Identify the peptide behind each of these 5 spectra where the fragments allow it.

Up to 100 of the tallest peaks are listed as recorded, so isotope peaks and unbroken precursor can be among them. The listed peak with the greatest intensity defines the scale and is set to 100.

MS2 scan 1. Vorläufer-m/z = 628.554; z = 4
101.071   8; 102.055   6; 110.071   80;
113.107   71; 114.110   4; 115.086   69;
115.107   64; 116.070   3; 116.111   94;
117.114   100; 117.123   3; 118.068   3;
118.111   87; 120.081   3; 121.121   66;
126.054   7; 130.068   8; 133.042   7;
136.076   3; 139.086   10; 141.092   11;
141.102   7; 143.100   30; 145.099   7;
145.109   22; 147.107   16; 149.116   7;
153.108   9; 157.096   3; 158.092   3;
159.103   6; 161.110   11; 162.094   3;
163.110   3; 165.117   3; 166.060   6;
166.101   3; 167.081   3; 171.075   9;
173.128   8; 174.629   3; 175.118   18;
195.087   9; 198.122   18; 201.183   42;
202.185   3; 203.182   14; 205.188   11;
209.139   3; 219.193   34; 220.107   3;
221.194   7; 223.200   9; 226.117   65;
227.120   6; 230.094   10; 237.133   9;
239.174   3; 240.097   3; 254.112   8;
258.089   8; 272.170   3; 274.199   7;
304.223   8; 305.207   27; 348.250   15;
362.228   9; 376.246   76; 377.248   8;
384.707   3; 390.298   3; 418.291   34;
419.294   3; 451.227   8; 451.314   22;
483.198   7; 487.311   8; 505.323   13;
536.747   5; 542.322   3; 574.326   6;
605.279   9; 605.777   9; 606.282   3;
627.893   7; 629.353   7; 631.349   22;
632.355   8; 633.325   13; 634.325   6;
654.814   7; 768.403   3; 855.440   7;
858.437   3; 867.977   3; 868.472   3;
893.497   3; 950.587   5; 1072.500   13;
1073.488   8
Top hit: [+304.2054]-LSTS[+79.9663]ETSIVHGC[+57.0215]SHGTQAVR - very weak or [+304.2054]-LST[+79.9663]SETSIVHGC[+57.0215]SHGTQAVR - very weak or [+304.2054]-LSTSET[+79.9663]SIVHGC[+57.0215]SHGTQAVR - very weak or [+304.2054]-LSTSETS[+79.9663]IVHGC[+57.0215]SHGTQAVR - very weak
Protein's organism: Drosophila melanogaster
Ions assigned for the first candidate: 101.071 imm. Q, 102.055 imm. E, 110.071 imm. H, 113.107 reporter, 114.110 reporter, 115.107 reporter, 116.111 reporter, 117.114 reporter, 117.123 reporter, 118.111 reporter, 121.121 reporter, 133.042 imm. C(cam), 158.092 y1-NH3, 175.118 y1, 384.707 y7++, 390.298 a1, 418.291 b1, 419.294 b1 isotope, 487.311 b2-H2O, 505.323 b2, 536.747 y10++, 574.326 y5, 605.279 y11++, 605.777 y11++ isotope, 606.282 y11++ 2nd isotope, 631.349 y6, 632.355 y6 isotope, 654.814 y12++, 768.403 y7, 855.440 y8, 1072.500 y10

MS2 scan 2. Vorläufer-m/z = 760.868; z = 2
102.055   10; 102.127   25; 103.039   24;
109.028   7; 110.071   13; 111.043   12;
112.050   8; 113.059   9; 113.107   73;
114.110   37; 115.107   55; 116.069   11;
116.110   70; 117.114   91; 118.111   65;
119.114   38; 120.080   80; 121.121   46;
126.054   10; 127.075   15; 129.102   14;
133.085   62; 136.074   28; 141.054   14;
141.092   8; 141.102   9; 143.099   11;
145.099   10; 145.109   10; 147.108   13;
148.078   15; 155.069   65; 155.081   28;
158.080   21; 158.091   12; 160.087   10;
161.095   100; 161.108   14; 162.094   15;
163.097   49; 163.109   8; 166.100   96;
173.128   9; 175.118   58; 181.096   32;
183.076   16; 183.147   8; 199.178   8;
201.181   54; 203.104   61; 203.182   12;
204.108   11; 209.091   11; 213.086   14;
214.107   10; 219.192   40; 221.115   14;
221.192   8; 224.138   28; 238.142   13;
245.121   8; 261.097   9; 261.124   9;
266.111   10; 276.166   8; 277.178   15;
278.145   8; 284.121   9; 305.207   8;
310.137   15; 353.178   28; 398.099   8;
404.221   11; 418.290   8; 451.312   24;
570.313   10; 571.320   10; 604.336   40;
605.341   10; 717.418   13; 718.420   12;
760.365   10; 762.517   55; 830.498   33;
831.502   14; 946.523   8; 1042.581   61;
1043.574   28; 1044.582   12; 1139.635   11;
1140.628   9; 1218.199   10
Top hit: [+42.0106]-SAT[+79.9663]PPDLLSLAASR - strong or [+42.0106]-S[+79.9663]ATPPDLLSLAASR - very weak
Order not shown by the fragments: S1-T3, P5-D6, S9-L10, A11-S13
Ions assigned for the first candidate: 102.055 a1, 113.107 reporter, 114.110 reporter, 115.107 reporter, 116.110 reporter, 117.114 reporter, 118.111 reporter, 119.114 reporter, 121.121 reporter, 158.091 y1-NH3, 175.118 y1, 183.076 b2-H2O, 245.121 y2-NH3, 284.121 b3-H3PO4, 404.221 y4, 570.313 y11++, 604.336 y6, 605.341 y6 isotope, 717.418 y7, 718.420 y7 isotope, 830.498 y8, 831.502 y8 isotope, 1042.581 y10, 1139.635 y11

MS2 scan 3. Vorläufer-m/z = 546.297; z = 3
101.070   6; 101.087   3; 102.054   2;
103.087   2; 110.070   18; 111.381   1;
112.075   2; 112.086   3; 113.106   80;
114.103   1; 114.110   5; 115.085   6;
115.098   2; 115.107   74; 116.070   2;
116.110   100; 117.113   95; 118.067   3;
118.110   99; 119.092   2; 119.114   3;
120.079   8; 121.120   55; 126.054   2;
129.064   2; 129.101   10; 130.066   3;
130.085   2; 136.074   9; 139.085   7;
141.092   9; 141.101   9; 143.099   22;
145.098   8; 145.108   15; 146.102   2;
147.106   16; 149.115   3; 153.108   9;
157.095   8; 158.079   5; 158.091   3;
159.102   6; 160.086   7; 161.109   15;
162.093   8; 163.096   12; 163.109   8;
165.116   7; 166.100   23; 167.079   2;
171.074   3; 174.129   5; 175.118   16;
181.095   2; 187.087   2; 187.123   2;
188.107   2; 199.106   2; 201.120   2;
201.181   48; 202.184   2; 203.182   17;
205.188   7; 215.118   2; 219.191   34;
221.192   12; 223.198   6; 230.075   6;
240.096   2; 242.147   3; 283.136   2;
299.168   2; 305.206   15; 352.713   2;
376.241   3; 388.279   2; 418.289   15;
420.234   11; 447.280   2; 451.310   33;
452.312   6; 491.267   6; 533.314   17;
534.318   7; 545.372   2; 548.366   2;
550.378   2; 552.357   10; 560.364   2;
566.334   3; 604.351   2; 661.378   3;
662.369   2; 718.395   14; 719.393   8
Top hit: [+304.2054]-IDAGGVS[+79.9663]TTK[+304.2054] - strong or [+304.2054]-IDAGGVST[+79.9663]TK[+304.2054] - very weak
Protein's organism: Drosophila melanogaster
Order not shown by the fragments: V6-T8
Ions assigned for the first candidate: 113.106 reporter, 114.103 reporter, 114.110 reporter, 115.107 reporter, 116.110 reporter, 117.113 reporter, 118.110 reporter, 119.114 reporter, 121.120 reporter, 305.206 tag ion, 418.289 b1, 451.310 y1, 452.312 y1 isotope, 533.314 b2, 534.318 b2 isotope, 552.357 y2, 604.351 b3, 661.378 b4, 718.395 b5, 719.393 b5 isotope

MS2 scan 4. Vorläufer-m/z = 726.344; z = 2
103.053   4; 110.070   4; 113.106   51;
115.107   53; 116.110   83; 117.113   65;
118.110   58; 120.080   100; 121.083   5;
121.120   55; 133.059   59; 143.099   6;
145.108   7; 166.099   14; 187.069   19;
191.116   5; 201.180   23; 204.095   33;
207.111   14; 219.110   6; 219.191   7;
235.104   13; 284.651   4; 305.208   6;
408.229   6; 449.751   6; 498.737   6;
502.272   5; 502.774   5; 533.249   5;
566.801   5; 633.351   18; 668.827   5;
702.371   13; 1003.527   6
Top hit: [+304.2054]-GRDS[+79.9663]LTSFAN - moderate or [+304.2054]-GRDSLT[+79.9663]SFAN - very weak or [+304.2054]-GRDSLTS[+79.9663]FAN - very weak
Protein's organism: Drosophila melanogaster
Ions assigned for the first candidate: 113.106 reporter, 115.107 reporter, 116.110 reporter, 117.113 reporter, 118.110 reporter, 121.120 reporter, 133.059 y1, 187.069 y2-NH3, 204.095 y2, 408.229 b5-H3PO4++, 498.737 b6-H2O++, 502.272 b7-H3PO4++, 502.774 b7-H3PO4++ isotope, 633.351 b3, 702.371 b4-H3PO4

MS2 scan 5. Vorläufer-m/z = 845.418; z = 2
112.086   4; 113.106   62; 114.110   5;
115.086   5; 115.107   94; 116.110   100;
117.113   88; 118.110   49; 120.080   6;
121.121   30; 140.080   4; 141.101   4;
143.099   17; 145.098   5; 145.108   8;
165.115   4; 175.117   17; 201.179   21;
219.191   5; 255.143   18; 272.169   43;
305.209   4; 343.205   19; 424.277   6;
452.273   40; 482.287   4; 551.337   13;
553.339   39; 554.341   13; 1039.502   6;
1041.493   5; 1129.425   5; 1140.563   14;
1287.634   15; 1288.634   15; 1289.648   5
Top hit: [+304.2054]-FVSSMNS[+79.9663]PLAPR - moderate or [+304.2054]-FVSS[+79.9663]MNSPLAPR - very weak or [+304.2054]-FVS[+79.9663]SMNSPLAPR - very weak
Protein's organism: Drosophila melanogaster
Ions assigned for the first candidate: 112.086 imm. R-NH3, 113.106 reporter, 114.110 reporter, 115.107 reporter, 116.110 reporter, 117.113 reporter, 118.110 reporter, 121.121 reporter, 175.117 y1, 255.143 y2-NH3, 272.169 y2, 305.209 tag ion, 343.205 y3, 424.277 a1, 452.273 b1, 551.337 b2, 553.339 y5, 554.341 y5 isotope, 1039.502 b7-H3PO4, 1041.493 y10-H3PO4, 1140.563 y11-H3PO4

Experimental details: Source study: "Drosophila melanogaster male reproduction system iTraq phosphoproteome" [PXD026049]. In terms of species, the sample is from Drosophila melanogaster. Male reproductive systems (testis, accessory gland, ejaculatory duct and bulb) dissected; proteins extracted, digested, iTRAQ-labelled, phosphopeptides enriched with TiO2; LC-MS/MS on Q Exactive HF. Sample details: material: male reproductive system (testis, accessory gland, ejaculatory duct, ejaculatory bulb); extract: TiO2 phosphopeptide enrichment; mixed conditions: Wolbachia wMel-infected and uninfected males, 3 replicates each. The protease used was trypsin. How were the spectra acquired? On Q Exactive HF, using HCD.